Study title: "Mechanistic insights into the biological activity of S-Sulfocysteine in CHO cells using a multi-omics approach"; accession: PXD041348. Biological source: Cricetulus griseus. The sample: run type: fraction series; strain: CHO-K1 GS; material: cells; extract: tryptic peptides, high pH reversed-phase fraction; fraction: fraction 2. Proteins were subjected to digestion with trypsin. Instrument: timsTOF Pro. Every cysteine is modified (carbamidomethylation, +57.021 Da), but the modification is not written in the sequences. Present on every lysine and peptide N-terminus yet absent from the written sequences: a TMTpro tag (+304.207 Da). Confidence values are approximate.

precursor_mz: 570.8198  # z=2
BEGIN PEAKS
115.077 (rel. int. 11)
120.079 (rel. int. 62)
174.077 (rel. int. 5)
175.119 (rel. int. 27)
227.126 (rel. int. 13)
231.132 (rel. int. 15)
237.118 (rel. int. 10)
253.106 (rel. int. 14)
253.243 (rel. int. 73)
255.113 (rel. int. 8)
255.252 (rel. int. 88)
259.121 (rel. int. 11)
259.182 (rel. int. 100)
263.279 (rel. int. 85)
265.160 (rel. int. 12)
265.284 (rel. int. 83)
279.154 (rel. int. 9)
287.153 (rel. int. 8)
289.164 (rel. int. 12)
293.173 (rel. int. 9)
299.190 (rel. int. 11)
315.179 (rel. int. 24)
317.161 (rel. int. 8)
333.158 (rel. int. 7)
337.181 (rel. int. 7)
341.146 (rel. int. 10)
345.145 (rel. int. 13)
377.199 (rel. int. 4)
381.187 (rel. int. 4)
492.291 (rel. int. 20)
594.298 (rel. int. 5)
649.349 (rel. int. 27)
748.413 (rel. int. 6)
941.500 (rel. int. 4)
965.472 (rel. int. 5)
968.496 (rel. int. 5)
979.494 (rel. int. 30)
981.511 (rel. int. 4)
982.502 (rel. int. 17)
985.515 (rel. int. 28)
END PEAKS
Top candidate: QTDVFAR [0.85]
Chemical formula: C44[13C]7H82N12[15N]2O15 | Calculated mass: 1139.6260 Da | Mass error: -0.8 ppm | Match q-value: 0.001
Interpreted peaks:
BEGIN PEAKS
115.077 (rel. int. 11) [?]
120.079 (rel. int. 62) [imm F]
174.077 (rel. int. 5) [?]
175.119 (rel. int. 27) [y1]
227.126 (rel. int. 13) [?]
231.132 (rel. int. 15) [?]
237.118 (rel. int. 10) [?]
253.106 (rel. int. 14) [?]
253.243 (rel. int. 73) [?]
255.113 (rel. int. 8) [?]
255.252 (rel. int. 88) [?]
259.121 (rel. int. 11) [?]
259.182 (rel. int. 100) [?]
263.279 (rel. int. 85) [?]
265.160 (rel. int. 12) [?]
265.284 (rel. int. 83) [?]
279.154 (rel. int. 9) [?]
287.153 (rel. int. 8) [?]
289.164 (rel. int. 12) [?]
293.173 (rel. int. 9) [?]
299.190 (rel. int. 11) [?]
315.179 (rel. int. 24) [?]
317.161 (rel. int. 8) [?]
333.158 (rel. int. 7) [?]
337.181 (rel. int. 7) [?]
341.146 (rel. int. 10) [?]
345.145 (rel. int. 13) [?]
377.199 (rel. int. 4) [?]
381.187 (rel. int. 4) [?]
492.291 (rel. int. 20) [y4]
594.298 (rel. int. 5) [?]
649.349 (rel. int. 27) [b3]
748.413 (rel. int. 6) [b4]
941.500 (rel. int. 4) [?]
965.472 (rel. int. 5) [?]
968.496 (rel. int. 5) [?]
979.494 (rel. int. 30) [?]
981.511 (rel. int. 4) [?]
982.502 (rel. int. 17) [?]
985.515 (rel. int. 28) [?]
END PEAKS